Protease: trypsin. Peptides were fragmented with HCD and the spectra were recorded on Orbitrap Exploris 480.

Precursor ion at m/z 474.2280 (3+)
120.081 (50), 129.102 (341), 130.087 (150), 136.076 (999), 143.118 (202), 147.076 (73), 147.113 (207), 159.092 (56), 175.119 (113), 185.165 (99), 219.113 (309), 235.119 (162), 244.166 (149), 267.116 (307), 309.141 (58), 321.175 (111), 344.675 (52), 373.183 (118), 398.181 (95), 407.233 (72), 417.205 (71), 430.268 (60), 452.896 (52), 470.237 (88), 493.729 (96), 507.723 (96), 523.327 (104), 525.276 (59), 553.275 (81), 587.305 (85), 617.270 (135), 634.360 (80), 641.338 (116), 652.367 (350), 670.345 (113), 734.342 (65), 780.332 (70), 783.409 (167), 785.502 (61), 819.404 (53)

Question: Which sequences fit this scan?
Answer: SREPM[+15.9949]YPHYPK
Confidence: 99%

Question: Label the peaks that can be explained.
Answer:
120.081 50 none
129.102 341 y1-H2O
130.087 150 y1-NH3
136.076 999 imm Y
143.118 202 none
147.076 73 none
147.113 207 y1
159.092 56 none
175.119 113 none
185.165 99 none
219.113 309 none
235.119 162 PH internal
244.166 149 y2
267.116 307 none
309.141 58 b5²⁺
321.175 111 y5²⁺
344.675 52 none
373.183 118 b3
398.181 95 YPH internal
407.233 72 y3
417.205 71 none
430.268 60 none
452.896 52 precursor-CH4SO³⁺
470.237 88 b4
493.729 96 none
507.723 96 b8²⁺
523.327 104 none
525.276 59 none
553.275 81 b5-CH4SO
587.305 85 none
617.270 135 b5
634.360 80 none
641.338 116 y5
652.367 350 none
670.345 113 none
734.342 65 none
780.332 70 b6
783.409 167 none
785.502 61 none
819.404 53 none

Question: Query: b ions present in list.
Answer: b3, b4, b5, b6 and b8.

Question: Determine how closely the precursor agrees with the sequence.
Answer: The deviation from the calculated m/z of 474.2275 is +1.2 ppm.

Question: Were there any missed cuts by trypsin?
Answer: Missed cleavages: 1; C-terminal to R2.